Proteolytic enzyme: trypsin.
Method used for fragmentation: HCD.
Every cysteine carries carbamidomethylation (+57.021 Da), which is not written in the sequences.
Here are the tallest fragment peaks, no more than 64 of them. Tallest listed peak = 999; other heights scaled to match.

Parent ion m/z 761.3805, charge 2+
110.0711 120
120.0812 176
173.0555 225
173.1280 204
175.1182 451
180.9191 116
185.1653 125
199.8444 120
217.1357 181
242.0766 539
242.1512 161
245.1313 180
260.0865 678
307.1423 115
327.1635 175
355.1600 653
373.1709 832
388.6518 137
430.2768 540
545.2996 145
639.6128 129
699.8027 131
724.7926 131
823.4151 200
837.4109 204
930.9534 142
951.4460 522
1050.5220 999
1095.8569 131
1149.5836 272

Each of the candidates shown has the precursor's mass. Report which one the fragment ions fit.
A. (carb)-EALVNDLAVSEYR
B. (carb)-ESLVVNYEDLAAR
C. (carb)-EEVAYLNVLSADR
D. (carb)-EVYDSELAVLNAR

B. The matched b and y ions number 2 for A, 10 for B, 2 for C and 2 for D.

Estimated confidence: 99%
Assigned peaks: 173.0555 [b1]; 175.1182 [y1]; 242.0766 [b2-H2O]; 260.0865 [b2]; 355.1600 [b3-H2O]; 373.1709 [b3]; 430.2768 [y4]; 545.2996 [y5]; 837.4109 [y7]; 951.4460 [y8]; 1050.5220 [y9]; 1149.5836 [y10]